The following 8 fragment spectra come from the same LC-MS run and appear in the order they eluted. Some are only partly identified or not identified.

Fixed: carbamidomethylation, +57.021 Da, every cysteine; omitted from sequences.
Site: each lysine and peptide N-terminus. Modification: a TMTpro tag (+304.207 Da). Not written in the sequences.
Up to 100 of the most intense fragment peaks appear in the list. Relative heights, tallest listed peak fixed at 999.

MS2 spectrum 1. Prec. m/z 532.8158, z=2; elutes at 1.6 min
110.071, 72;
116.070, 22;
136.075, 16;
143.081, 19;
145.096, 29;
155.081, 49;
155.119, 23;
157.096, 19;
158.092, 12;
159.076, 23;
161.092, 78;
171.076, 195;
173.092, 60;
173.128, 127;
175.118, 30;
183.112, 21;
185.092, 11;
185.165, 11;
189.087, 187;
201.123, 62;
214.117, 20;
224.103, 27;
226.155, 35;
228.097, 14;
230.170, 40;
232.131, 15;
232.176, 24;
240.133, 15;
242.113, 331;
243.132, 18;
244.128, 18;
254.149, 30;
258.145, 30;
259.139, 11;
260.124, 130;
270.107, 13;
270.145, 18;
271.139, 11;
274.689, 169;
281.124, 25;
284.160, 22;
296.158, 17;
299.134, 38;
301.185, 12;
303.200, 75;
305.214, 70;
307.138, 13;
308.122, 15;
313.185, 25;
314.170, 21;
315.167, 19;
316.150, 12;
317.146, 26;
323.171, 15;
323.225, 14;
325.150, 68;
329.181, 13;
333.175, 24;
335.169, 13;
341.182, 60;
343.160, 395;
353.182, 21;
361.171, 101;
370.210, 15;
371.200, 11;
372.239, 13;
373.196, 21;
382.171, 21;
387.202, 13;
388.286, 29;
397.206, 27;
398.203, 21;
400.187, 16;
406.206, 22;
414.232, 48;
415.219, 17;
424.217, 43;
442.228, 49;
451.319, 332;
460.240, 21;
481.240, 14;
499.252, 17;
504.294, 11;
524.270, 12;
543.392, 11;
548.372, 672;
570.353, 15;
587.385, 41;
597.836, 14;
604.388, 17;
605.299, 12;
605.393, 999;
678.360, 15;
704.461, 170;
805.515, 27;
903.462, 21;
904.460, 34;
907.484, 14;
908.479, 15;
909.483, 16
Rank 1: no reliable match

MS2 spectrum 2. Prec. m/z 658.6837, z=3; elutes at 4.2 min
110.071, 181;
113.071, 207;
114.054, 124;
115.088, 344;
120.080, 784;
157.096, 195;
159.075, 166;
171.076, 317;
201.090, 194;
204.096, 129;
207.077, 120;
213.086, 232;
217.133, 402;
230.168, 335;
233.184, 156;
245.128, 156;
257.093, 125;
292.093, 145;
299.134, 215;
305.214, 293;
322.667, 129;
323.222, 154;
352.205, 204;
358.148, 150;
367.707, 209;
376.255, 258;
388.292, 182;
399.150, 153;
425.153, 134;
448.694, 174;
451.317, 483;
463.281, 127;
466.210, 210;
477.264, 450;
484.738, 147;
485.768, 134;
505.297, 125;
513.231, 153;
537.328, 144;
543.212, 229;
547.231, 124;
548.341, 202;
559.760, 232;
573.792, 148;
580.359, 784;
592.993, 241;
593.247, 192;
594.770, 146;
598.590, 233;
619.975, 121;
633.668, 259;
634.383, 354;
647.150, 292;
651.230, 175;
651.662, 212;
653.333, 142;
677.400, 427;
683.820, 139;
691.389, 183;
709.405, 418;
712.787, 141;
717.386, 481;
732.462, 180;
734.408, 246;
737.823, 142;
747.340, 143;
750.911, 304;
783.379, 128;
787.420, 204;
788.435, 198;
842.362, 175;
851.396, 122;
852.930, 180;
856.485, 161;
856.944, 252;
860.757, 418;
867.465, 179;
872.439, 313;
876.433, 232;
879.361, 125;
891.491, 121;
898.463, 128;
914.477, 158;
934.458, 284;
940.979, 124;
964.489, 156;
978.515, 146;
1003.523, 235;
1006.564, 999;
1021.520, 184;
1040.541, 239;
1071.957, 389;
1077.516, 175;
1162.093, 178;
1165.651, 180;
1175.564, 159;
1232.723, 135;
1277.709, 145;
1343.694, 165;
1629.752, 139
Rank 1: no peptide assigned

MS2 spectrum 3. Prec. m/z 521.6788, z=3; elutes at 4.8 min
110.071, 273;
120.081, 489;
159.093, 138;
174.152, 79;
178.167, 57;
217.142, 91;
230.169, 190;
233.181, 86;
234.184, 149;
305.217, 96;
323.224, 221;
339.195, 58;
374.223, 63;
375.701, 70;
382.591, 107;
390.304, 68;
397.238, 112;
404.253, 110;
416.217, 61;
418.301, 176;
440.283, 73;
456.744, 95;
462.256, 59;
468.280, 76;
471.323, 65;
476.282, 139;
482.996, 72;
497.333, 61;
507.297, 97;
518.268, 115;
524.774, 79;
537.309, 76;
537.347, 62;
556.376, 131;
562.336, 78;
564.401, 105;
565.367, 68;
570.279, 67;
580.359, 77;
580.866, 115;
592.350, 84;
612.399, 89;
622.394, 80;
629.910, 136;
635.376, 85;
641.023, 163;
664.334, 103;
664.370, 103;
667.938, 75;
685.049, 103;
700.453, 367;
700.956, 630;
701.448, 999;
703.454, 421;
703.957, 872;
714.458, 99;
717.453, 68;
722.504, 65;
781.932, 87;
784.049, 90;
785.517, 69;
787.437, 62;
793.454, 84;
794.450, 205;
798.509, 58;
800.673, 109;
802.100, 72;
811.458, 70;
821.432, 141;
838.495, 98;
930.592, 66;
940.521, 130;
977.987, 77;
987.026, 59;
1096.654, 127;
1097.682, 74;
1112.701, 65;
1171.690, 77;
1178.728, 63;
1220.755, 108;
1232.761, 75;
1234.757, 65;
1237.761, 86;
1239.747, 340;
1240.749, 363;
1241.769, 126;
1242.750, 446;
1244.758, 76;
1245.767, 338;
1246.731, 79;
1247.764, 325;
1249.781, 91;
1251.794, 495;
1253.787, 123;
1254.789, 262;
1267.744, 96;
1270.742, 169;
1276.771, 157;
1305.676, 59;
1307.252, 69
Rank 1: no reliable match

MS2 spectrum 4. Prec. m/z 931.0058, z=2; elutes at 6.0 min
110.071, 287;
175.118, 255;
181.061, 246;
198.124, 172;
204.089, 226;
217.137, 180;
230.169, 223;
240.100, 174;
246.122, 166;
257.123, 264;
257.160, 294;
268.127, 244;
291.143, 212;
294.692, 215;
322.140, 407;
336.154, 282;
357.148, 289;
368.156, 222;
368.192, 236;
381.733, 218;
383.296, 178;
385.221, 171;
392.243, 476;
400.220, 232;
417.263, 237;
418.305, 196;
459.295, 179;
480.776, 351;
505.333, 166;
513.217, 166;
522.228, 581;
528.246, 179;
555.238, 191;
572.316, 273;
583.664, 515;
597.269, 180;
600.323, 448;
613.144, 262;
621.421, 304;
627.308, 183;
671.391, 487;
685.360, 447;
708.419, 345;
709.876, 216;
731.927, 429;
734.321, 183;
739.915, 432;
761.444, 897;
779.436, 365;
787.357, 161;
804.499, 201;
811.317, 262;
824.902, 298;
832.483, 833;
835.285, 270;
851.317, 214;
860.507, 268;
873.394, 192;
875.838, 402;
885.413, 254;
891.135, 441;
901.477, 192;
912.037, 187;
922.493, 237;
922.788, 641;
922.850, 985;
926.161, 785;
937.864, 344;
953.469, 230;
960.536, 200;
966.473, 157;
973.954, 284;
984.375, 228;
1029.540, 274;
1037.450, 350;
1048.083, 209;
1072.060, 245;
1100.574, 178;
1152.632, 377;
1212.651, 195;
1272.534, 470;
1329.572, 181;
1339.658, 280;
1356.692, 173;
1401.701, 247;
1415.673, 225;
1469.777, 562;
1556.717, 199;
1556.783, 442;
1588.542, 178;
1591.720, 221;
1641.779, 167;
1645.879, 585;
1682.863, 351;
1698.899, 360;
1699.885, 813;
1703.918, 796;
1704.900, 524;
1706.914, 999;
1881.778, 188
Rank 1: SLQQAQQQLEEVR
Reliability: 0.99
Assigned peaks: {"y1": 175.118, "y2-NH3": 257.160, "y3-H2O": 385.221, "b1": 392.243, "b2": 505.333, "b4": 761.444, "b5": 832.483, "y7": 901.477, "precursor-NH3^2": 922.493, "b6": 960.536, "y8": 1029.540, "y9": 1100.574, "y11-NH3": 1339.658, "y11": 1356.692, "y12": 1469.777}

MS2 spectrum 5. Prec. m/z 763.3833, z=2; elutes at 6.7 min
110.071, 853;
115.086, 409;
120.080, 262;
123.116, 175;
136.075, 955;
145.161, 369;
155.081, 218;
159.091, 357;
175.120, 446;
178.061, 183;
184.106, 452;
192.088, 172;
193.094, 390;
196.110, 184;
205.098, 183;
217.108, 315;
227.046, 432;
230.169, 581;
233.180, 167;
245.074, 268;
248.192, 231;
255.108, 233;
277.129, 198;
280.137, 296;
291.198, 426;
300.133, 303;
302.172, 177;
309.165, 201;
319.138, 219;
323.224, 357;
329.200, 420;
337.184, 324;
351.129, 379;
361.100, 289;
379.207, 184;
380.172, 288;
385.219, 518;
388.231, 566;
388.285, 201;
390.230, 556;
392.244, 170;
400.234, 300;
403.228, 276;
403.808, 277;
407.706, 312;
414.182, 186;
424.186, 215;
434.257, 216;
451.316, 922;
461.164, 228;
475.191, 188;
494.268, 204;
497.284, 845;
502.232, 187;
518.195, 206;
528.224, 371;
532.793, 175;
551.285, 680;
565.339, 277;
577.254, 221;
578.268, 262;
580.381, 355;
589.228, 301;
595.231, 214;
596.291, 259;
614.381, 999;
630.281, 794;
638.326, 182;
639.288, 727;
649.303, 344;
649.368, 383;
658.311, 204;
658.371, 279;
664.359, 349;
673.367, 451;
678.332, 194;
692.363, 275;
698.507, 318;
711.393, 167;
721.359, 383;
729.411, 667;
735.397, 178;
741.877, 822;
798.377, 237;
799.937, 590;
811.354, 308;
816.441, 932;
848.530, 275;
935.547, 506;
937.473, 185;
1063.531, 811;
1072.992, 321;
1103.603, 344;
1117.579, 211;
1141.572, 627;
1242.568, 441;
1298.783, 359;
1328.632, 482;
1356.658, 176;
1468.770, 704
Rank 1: no peptide assigned

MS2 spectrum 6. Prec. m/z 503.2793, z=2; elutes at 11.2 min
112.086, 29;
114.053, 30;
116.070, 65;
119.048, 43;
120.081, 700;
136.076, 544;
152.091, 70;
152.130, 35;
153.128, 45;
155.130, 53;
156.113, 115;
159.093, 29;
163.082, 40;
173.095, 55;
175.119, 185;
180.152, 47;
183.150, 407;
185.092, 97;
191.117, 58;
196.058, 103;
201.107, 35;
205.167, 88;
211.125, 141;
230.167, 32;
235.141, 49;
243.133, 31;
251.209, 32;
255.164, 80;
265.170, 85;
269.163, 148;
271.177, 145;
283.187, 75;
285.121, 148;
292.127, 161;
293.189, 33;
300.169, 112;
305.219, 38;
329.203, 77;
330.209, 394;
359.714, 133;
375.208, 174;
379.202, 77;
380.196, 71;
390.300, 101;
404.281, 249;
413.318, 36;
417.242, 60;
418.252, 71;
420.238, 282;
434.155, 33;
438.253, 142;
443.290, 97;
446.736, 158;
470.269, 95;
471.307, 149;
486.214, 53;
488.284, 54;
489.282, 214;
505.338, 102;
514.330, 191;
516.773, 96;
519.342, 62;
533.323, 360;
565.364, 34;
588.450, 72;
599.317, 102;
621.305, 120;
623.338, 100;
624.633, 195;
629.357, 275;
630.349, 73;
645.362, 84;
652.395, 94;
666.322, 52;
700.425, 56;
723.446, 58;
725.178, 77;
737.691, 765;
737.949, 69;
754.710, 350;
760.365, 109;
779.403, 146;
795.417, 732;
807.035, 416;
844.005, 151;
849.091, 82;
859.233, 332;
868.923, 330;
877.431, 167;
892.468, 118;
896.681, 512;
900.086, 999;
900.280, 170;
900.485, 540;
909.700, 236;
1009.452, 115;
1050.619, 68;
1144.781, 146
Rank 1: none found

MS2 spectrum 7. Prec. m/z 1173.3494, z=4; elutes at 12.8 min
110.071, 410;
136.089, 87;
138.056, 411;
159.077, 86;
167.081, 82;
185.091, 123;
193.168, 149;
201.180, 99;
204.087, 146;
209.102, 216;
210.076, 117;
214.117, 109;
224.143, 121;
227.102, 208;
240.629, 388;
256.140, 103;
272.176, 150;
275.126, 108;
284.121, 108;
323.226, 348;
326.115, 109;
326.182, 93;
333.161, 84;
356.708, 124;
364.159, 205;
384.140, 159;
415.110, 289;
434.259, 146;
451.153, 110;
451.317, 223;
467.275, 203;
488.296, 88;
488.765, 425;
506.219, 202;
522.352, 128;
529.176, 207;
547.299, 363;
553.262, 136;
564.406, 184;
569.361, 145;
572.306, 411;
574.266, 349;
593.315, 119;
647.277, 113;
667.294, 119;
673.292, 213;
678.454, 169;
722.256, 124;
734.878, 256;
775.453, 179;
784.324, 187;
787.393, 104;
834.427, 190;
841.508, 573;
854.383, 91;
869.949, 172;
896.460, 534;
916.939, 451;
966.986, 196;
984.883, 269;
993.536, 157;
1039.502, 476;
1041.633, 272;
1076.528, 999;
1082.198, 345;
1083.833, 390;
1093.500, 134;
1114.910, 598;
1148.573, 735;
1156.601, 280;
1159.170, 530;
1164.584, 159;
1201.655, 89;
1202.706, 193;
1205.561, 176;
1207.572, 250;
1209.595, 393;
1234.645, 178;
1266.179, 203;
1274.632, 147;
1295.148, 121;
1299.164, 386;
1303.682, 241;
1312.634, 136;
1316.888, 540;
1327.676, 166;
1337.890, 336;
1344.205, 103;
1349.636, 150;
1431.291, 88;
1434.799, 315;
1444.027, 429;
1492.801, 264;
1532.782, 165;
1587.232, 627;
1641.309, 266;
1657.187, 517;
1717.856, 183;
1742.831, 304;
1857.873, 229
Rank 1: unidentified

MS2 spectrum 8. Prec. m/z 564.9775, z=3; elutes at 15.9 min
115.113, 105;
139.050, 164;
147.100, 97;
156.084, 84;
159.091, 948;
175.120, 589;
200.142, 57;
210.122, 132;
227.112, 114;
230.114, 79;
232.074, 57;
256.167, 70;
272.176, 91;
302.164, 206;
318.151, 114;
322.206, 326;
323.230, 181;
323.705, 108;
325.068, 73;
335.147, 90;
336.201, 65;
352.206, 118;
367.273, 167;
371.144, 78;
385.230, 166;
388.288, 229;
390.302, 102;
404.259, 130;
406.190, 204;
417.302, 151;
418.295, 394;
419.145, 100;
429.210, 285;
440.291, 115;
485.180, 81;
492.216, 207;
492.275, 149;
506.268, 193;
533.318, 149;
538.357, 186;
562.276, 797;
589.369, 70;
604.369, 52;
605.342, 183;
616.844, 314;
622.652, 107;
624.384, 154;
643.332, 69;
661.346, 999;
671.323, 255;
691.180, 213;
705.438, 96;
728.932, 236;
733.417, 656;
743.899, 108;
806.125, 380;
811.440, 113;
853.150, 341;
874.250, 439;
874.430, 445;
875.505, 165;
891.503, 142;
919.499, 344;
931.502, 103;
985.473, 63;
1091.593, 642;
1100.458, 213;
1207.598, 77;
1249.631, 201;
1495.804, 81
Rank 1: IWEWLVGVACR
Reliability: 0.99
Assigned peaks: {"imm(W)": 159.091, "y1": 175.120, "internal VGV": 256.167, "y2": 335.147, "a1": 390.302, "y3": 406.190, "b1": 418.295, "internal EWL": 429.210, "y5": 562.276, "b2": 604.369, "y6": 661.346, "a3": 705.438, "b3": 733.417, "a4": 891.503, "b4": 919.499}

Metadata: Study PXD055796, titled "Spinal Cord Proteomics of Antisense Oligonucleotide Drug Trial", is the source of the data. The sample derives from Homo sapiens. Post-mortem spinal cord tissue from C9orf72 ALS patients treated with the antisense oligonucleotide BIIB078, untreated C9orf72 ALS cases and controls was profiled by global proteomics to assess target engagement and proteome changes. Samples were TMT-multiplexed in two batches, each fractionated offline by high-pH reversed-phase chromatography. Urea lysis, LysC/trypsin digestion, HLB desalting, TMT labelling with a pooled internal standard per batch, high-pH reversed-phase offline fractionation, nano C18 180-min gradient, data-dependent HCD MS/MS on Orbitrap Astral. Conditions of this sample: run type: fraction series; material: spinal cord tissue; extract: high-pH reversed-phase peptide fraction; fraction: 55. Enzymatic digestion was performed using trypsin. Which instrument and fragmentation? Orbitrap Astral and HCD.